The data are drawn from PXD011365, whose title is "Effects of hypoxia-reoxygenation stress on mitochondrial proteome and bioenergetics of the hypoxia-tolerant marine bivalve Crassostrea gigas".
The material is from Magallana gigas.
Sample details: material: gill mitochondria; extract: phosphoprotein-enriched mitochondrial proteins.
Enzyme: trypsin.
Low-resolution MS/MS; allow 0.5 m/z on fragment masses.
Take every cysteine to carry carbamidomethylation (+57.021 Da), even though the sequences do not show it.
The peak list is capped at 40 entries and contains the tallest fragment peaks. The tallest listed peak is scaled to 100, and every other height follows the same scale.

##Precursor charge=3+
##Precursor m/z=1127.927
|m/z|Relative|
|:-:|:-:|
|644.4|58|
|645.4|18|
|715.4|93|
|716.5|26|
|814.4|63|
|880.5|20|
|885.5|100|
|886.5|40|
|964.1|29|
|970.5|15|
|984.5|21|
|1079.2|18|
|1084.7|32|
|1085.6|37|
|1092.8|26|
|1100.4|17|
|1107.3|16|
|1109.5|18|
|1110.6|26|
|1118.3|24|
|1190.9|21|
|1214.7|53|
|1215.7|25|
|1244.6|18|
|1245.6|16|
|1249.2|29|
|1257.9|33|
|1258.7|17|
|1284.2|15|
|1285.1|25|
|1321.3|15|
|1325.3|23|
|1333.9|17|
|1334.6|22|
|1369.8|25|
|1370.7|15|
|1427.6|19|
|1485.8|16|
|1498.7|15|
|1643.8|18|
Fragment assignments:
y5: 644.4
y5 iso1: 645.4
y6: 715.4
y6 iso1: 716.5
y7: 814.4
y8: 885.5
y8 iso1: 886.5
y9: 984.5
b21²⁺: 1084.7
y10: 1085.6
y11: 1214.7
y11 iso1: 1215.7
b24²⁺: 1249.2
b25²⁺: 1285.1
b26-H2O²⁺: 1325.3
b26²⁺: 1334.6
b27²⁺: 1369.8
y13: 1427.6
b14: 1485.8
y14: 1498.7
Best hit: LKPPFPADVGVFGCPTTVANVETVAVAPVICR
Estimated confidence: 90%
Close rivals: -
Modifications: only the fixed ones
Calculated monoisotopic mass: 3380.7625 Da
Share of listed intensity explained: 65%
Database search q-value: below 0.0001
Residues whose order the peaks leave open: L1-C14, P15-V18, N20-V21, P28-R32